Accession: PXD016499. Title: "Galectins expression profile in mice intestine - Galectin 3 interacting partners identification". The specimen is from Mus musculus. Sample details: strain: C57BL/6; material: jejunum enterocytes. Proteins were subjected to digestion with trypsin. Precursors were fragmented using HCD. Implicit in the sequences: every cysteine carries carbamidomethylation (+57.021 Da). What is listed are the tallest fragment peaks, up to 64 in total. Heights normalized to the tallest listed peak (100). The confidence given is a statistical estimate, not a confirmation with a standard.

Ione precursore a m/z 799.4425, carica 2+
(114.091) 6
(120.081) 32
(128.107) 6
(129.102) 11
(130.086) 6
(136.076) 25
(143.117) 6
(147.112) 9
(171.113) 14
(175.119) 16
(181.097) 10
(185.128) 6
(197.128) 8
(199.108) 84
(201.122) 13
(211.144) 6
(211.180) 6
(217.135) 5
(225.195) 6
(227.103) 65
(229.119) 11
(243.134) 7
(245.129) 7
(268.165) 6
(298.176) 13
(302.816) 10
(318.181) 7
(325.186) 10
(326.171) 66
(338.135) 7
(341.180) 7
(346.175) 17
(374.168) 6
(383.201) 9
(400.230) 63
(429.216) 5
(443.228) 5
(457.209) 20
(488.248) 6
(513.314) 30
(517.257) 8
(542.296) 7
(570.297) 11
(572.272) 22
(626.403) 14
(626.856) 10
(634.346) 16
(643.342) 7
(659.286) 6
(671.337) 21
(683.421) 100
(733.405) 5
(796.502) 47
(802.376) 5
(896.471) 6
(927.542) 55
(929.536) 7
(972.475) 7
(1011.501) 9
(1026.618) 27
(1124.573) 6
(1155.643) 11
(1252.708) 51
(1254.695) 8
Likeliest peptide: (ac)-VGFPEVMLGILPGAR
Reliability: 90%
Also possible: none
Error: +0.4 ppm | Bonds covered: 11 of 14 | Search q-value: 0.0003 | Protein match: Peroxisomal bifunctional enzyme (Ehhadh, Q9DBM2) | Protein's organism: Mus musculus | Measured neutral mass: 1596.870 Da
What each peak is: y(1) = 175.12 | y(4) = 400.23 | y(5) = 513.31 | y(6) = 626.40 | y(7) = 683.42 | y(8) = 796.50 | y(9) = 927.54 | y(10) = 1026.62 | y(11) = 1155.64 | y(12) = 1252.71 | y(12)^2 = 626.86 | b(2) = 199.11 | b(3) = 346.18 | b(4) = 443.23 | b(5) = 572.27 | b(6) = 671.34 | b(7) = 802.38 | b(9) = 972.48 | y(4)-17 = 383.20 | b(2)-18 = 181.10 | a(1) = 114.09 | a(2) = 171.11 | a(3) = 318.18 | a(6) = 643.34 | internal EV-28 = 201.12 | internal LP = 211.14 | internal FP-28 = 217.14 | internal PE = 227.10 | internal EV = 229.12 | internal FP = 245.13 | internal LPG = 268.17 | internal PEV = 326.17 | internal FPE = 374.17 | internal PEVM = 457.21 | internal PEVML = 570.30 | F immonium = 120.08